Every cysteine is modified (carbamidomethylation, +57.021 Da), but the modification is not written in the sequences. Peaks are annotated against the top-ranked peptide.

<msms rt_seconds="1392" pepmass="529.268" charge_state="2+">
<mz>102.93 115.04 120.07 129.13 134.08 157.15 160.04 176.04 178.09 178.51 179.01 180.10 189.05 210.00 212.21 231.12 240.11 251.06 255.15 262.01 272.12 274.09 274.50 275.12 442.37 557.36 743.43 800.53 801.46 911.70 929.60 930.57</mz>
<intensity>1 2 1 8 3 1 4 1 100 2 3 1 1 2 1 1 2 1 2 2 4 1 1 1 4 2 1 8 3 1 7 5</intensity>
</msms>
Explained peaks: 272.12 y2 +PR, 442.37 y4 +GI, 800.53 y8, 929.60 y9 +E, 801.46 y8 13C, 930.57 y9 13C
Putative peptide: KEGGEDGIPR [0.90]
Chemical formula: C43H72N14O17 | Share of listed intensity explained: 17% | Backbone bonds with an ion: 4 of 9 | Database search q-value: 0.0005 | Residues whose order the peaks leave open: G3-D6, G7-I8, P9-R10

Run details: Digestion: trypsin. Fragmentation type: HCD. Fragment tolerance: 0.5 m/z.